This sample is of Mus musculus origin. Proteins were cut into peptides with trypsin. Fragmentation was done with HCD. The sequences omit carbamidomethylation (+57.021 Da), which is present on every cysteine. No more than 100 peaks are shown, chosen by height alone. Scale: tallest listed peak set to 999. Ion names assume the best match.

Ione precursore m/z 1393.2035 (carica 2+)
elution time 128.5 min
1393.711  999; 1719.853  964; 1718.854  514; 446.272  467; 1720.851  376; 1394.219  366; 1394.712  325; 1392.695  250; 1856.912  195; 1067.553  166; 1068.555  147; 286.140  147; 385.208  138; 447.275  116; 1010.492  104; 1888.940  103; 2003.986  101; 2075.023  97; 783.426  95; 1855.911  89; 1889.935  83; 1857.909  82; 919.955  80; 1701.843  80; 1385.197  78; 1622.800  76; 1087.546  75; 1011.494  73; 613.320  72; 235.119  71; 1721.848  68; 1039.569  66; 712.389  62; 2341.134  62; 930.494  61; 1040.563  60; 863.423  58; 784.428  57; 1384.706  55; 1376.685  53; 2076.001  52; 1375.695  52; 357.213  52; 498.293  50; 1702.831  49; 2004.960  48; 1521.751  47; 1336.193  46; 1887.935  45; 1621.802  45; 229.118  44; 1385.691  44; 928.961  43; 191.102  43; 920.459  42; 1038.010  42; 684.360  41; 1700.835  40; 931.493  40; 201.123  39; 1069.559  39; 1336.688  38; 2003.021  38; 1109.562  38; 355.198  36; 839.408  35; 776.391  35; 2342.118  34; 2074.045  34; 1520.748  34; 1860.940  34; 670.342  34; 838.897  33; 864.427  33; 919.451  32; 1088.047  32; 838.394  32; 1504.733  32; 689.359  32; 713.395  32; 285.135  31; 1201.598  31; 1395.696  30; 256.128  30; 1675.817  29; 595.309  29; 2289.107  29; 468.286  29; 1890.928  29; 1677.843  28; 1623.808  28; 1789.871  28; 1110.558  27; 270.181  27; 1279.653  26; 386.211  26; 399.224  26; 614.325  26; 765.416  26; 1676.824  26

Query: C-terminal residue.
Arginine (R)

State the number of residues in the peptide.
It contains 26 residues.

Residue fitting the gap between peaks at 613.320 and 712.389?
Delta = 99.069; match: valine (V) (residue mass 99.068).

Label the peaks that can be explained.
201.123 a2
229.118 b2
235.119 HP internal
270.181 LGV internal
285.135 FH internal
286.140 b3
357.213 a4
385.208 b4
386.211 b4 13C
399.224 LDVA internal
446.272 y4
447.275 y4 13C
498.293 b5
595.309 b6-H2O
613.320 b6
614.325 b6 13C
689.359 y7
712.389 b7
713.395 b7 13C
765.416 b8-H2O
776.391 y8
783.426 b8
784.428 b8 13C
863.423 y9
864.427 y9 13C
919.451 y17-H2O++
930.494 b9
931.493 b9 13C
1010.492 y10
1011.494 y10 13C
1067.553 b10
1068.555 b10 13C
1069.559 b10 13C2
1109.562 y11
1110.558 y11 13C
1375.695 b13-H2O
1376.685 b13-NH3
1520.748 y14
1521.751 y14 13C
1621.802 y15
1622.800 y15 13C
1623.808 y15 13C2
1700.835 y16-H2O
1701.843 y16-H2O 13C
1718.854 y16
1719.853 y16 13C
1720.851 y16 13C2
1721.848 y16 13C3
1855.911 y17
1856.912 y17 13C
1857.909 y17 13C2

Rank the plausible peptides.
{"DLGVLDVAFHPTQPWVFSSGADGTIR": "99%"}

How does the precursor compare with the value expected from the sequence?
Theoretical m/z = 1393.2008, thus error = +1.9 ppm.

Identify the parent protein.
Ribosome biogenesis protein BOP1 (Bop1, P97452), residues 704 to 729.